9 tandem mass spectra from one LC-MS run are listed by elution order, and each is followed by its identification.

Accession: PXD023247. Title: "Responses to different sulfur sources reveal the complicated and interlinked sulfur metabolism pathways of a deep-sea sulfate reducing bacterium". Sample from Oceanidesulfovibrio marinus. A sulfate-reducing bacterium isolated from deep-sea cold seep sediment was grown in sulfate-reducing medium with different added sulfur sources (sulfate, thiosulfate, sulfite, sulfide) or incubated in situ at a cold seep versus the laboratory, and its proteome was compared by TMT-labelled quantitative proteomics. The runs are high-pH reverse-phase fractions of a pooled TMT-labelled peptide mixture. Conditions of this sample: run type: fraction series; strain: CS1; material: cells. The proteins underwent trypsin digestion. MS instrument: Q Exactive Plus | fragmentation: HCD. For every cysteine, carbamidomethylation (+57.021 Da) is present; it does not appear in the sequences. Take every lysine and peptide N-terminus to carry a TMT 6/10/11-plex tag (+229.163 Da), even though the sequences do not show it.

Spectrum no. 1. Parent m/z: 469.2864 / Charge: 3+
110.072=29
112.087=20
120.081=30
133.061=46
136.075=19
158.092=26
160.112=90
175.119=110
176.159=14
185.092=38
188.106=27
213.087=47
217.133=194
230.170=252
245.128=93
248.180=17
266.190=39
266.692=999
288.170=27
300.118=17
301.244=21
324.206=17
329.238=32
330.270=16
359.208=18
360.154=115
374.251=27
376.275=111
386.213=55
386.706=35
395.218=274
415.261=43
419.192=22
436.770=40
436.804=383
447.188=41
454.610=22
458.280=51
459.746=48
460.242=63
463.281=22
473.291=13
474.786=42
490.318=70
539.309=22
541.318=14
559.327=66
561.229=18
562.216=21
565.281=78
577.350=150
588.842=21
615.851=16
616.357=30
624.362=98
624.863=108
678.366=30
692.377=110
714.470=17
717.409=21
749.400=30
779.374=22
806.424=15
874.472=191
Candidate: VETLSDKR (0.99)
Modifications: only the fixed ones
Order not shown by the fragments: L4-S5
What each peak is: 112.087 -> imm(R-17), 158.092 -> y(1)-17, 175.119 -> y(1), 230.170 -> intact tag, 266.692 -> y(2)(2+), 301.244 -> a(1), 324.206 -> y(3)(2+), 329.238 -> b(1), 359.208 -> y(4)-17(2+), 415.261 -> y(5)-18(2+), 458.280 -> b(2), 463.281 -> parent-18(3+), 474.786 -> y(6)(2+), 539.309 -> y(7)(2+), 541.318 -> b(3)-18, 559.327 -> b(3), 717.409 -> y(4)-17, 874.472 -> b(6)

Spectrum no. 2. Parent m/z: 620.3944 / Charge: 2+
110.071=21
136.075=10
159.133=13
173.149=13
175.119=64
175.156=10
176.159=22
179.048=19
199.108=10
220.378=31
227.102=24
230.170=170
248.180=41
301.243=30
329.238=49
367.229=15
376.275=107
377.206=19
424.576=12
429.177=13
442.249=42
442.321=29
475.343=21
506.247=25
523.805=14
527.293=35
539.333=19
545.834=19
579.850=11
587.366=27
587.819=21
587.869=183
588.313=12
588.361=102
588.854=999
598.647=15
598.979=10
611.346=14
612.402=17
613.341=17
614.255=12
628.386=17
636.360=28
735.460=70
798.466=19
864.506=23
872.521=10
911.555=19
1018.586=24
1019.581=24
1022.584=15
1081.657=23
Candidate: VLGEHVK (0.90)
Modifications: only the fixed ones
Order not shown by the fragments: G3-E4
What each peak is: 110.071 -> imm(H), 230.170 -> intact tag, 301.243 -> a(1), 329.238 -> b(1), 376.275 -> y(1), 442.321 -> b(2), 475.343 -> y(2), 612.402 -> y(3), 628.386 -> b(4), 798.466 -> y(5), 864.506 -> b(6), 911.555 -> y(6)

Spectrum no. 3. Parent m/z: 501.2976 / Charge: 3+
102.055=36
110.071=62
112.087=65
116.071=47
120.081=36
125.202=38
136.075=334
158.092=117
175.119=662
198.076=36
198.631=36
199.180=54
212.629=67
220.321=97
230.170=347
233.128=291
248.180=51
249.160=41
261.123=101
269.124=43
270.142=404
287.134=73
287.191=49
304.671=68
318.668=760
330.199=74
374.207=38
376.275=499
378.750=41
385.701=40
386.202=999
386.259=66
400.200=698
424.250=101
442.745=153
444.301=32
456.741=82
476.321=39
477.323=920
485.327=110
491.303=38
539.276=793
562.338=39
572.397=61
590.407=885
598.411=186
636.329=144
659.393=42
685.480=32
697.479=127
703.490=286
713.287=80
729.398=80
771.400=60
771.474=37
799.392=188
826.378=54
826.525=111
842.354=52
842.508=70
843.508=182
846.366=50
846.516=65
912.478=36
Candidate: GHDPYILTK (0.99)
Modifications: only the fixed ones
Order not shown by the fragments: none
What each peak is: 110.071 -> imm(H), 136.075 -> imm(Y), 212.629 -> b(2)(2+), 230.170 -> intact tag, 233.128 -> internal PY-28, 261.123 -> internal PY, 270.142 -> b(3)(2+), 287.191 -> b(1), 318.668 -> b(4)(2+), 374.207 -> internal PYI, 376.275 -> y(1), 400.200 -> b(5)(2+), 424.250 -> b(2), 456.741 -> b(6)(2+), 477.323 -> y(2), 539.276 -> b(3), 572.397 -> y(3)-18, 590.407 -> y(3), 636.329 -> b(4), 685.480 -> y(4)-18, 703.490 -> y(4), 771.400 -> a(5), 799.392 -> b(5), 912.478 -> b(6)
Another precursor seems to contribute: GVVLVER, 2+, precursor 500.82. Ions: 175.119 -> y(1), 386.259 -> b(2), 485.327 -> b(3), 598.411 -> b(4), 697.479 -> b(5), 826.525 -> b(6)

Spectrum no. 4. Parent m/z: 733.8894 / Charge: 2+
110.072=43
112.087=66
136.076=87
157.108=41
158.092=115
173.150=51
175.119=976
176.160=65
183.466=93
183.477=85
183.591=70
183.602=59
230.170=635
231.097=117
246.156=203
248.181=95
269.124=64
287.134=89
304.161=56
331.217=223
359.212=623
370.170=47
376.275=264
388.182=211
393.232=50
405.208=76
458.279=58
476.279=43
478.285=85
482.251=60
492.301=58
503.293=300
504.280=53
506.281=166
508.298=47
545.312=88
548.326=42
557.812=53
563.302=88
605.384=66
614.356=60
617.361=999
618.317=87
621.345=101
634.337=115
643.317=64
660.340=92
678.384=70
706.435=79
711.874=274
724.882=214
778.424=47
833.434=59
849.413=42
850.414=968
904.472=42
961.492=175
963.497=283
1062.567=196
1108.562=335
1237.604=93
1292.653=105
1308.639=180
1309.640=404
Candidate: EFGATDIVTER (0.99)
Modifications: only the fixed ones
Order not shown by the fragments: T5-D6
What each peak is: 112.087 -> imm(R-17), 157.108 -> y(1)-18, 158.092 -> y(1)-17, 175.119 -> y(1), 230.170 -> intact tag, 231.097 -> internal TE, 287.134 -> y(2)-17, 304.161 -> y(2), 331.217 -> a(1), 359.212 -> b(1), 388.182 -> y(3)-17, 405.208 -> y(3), 478.285 -> a(2), 504.280 -> y(4), 506.281 -> b(2), 563.302 -> b(3), 617.361 -> y(5), 634.337 -> b(4), 724.882 -> parent-18(2+), 833.434 -> y(7), 850.414 -> b(6), 904.472 -> y(8), 961.492 -> y(9), 963.497 -> b(7), 1062.567 -> b(8), 1108.562 -> y(10), 1292.653 -> b(10)

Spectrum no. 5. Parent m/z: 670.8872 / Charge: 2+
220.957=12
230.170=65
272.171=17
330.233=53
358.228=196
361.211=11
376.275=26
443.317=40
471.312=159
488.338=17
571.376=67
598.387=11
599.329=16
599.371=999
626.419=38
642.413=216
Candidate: MIYNVDK (0.90)
Modifications: only the fixed ones
Order not shown by the fragments: I2-D6
What each peak is: 230.170 -> intact tag, 361.211 -> b(1), 376.275 -> y(1)

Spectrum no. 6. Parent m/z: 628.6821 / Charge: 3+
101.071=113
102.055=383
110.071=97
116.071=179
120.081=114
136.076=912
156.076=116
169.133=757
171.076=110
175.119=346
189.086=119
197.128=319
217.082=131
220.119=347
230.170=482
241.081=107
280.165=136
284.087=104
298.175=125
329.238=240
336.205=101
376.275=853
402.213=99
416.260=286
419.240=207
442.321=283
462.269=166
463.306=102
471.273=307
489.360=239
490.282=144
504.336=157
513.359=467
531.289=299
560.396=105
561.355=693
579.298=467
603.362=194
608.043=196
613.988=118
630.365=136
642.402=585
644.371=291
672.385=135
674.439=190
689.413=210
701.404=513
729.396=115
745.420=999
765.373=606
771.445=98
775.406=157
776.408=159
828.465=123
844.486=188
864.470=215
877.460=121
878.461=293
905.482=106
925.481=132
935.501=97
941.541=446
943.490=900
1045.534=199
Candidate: VLAEEGDPVTLDQLR (0.99)
Modifications: only the fixed ones
Order not shown by the fragments: Q13-L14
What each peak is: 101.071 -> imm(Q), 102.055 -> imm(E), 175.119 -> y(1), 230.170 -> intact tag, 280.165 -> internal PVT-18, 298.175 -> internal PVT, 329.238 -> b(1), 416.260 -> y(3), 442.321 -> b(2), 462.269 -> y(8)-18(2+), 471.273 -> y(8)(2+), 513.359 -> b(3), 531.289 -> y(4), 642.402 -> b(4), 644.371 -> y(5), 745.420 -> y(6), 771.445 -> b(5), 828.465 -> b(6), 844.486 -> y(7), 925.481 -> b(7)-18, 941.541 -> y(8), 943.490 -> b(7)
Another precursor seems to contribute: FSDWITSEQGQK, 3+, precursor 628.67. Ions: 376.275 -> y(1), 504.336 -> y(2), 561.355 -> y(3), 579.298 -> b(3), 689.413 -> y(4), 765.373 -> b(4), 878.461 -> b(5), 905.482 -> y(6)

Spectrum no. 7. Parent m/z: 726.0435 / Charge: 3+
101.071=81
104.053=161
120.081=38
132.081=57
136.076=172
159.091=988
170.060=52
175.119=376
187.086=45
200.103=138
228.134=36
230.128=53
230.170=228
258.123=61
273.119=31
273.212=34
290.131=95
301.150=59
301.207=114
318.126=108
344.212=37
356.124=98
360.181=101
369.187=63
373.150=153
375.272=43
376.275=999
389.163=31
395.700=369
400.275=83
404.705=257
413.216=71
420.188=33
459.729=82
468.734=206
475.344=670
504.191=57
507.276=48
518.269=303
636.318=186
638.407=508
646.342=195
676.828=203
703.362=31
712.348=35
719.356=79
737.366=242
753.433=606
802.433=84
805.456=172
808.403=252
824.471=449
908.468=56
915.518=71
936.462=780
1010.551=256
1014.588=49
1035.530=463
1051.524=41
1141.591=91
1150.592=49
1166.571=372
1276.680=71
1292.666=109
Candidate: NYETAQVMWADYVK (0.99)
Modifications: only the fixed ones
Order not shown by the fragments: none
What each peak is: 101.071 -> imm(Q), 104.053 -> imm(M), 136.076 -> imm(Y), 159.091 -> imm(W), 200.103 -> internal AQ, 228.134 -> internal QV, 230.128 -> internal WA-28, 230.170 -> intact tag, 258.123 -> internal WA, 290.131 -> internal MW-28, 301.150 -> internal TAQ, 318.126 -> internal MW, 344.212 -> b(1), 373.150 -> internal WAD, 376.275 -> y(1), 389.163 -> internal MWA, 475.344 -> y(2), 504.191 -> internal MWAD, 507.276 -> b(2), 636.318 -> b(3), 638.407 -> y(3), 719.356 -> b(4)-18, 737.366 -> b(4), 753.433 -> y(4), 808.403 -> b(5), 824.471 -> y(5), 908.468 -> a(6), 936.462 -> b(6), 1010.551 -> y(6), 1035.530 -> b(7), 1141.591 -> y(7), 1166.571 -> b(8)
Another precursor seems to contribute: AVMDGVLVFDR, 2+, precursor 725.90. Ions: 175.119 -> y(1), 400.275 -> b(2), 646.342 -> b(4), 703.362 -> b(5), 802.433 -> b(6), 805.456 -> y(7), 915.518 -> b(7), 1014.588 -> b(8), 1051.524 -> y(9), 1150.592 -> y(10), 1276.680 -> b(10)

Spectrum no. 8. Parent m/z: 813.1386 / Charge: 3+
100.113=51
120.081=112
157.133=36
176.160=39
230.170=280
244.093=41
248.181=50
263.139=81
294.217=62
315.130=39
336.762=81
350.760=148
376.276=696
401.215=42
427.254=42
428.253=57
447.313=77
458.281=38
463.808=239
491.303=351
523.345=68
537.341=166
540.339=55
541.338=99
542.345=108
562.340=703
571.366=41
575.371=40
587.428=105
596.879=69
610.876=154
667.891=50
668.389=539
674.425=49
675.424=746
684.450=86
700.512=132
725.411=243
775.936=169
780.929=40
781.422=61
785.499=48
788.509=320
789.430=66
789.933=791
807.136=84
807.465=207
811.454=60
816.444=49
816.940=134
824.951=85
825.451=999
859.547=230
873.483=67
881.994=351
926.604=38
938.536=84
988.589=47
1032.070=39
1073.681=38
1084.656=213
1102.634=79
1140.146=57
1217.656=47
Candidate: KIPEFFDNEAILADK (0.99)
Modifications: only the fixed ones
Order not shown by the fragments: P3-E4
What each peak is: 120.081 -> imm(F), 230.170 -> intact tag, 244.093 -> internal NE, 294.217 -> b(1)(2+), 315.130 -> internal NEA, 350.760 -> b(2)(2+), 376.276 -> y(1), 427.254 -> internal EAIL, 463.808 -> b(4)(2+), 491.303 -> y(2), 537.341 -> b(5)(2+), 562.340 -> y(3), 587.428 -> b(1), 610.876 -> b(6)(2+), 668.389 -> b(7)(2+), 675.424 -> y(4), 700.512 -> b(2), 725.411 -> b(8)(2+), 780.929 -> b(9)-18(2+), 781.422 -> b(9)-17(2+), 788.509 -> y(5), 789.933 -> b(9)(2+), 807.136 -> parent-18(3+), 807.465 -> parent-17(3+), 816.444 -> b(10)-18(2+), 816.940 -> b(10)-17(2+), 825.451 -> b(10)(2+), 859.547 -> y(6), 873.483 -> b(11)-17(2+), 881.994 -> b(11)(2+), 926.604 -> b(4), 938.536 -> b(12)(2+), 988.589 -> y(7), 1073.681 -> b(5), 1102.634 -> y(8), 1217.656 -> y(9)

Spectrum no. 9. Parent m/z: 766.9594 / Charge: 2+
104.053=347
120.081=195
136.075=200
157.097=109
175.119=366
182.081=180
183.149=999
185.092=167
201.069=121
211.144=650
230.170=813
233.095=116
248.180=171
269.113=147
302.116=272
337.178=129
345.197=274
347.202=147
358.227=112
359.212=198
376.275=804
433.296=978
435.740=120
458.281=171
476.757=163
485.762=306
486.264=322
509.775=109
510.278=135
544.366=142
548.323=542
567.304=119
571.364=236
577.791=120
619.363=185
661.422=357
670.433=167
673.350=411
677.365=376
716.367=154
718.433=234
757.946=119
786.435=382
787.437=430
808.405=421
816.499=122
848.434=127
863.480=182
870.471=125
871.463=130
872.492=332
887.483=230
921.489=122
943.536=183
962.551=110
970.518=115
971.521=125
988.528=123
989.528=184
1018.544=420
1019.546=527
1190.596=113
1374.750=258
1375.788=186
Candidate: DLLVSDWVK (0.99)
Modifications: only the fixed ones
Order not shown by the fragments: S5-D6, W7-V8
What each peak is: 230.170 -> intact tag, 345.197 -> b(1), 376.275 -> y(1), 458.281 -> b(2), 571.364 -> b(3), 661.422 -> y(3), 670.433 -> b(4), 757.946 -> parent-18(2+), 863.480 -> y(5), 872.492 -> b(6), 962.551 -> y(6)
Another precursor seems to contribute: QEWLTTMSAPIMEDGK, 3+, precursor 765.73. Ions: 433.296 -> y(2), 548.323 -> y(3), 673.350 -> b(3), 677.365 -> y(4), 786.435 -> b(4), 808.405 -> y(5), 887.483 -> b(5), 921.489 -> y(6), 988.528 -> b(6), 1018.544 -> y(7)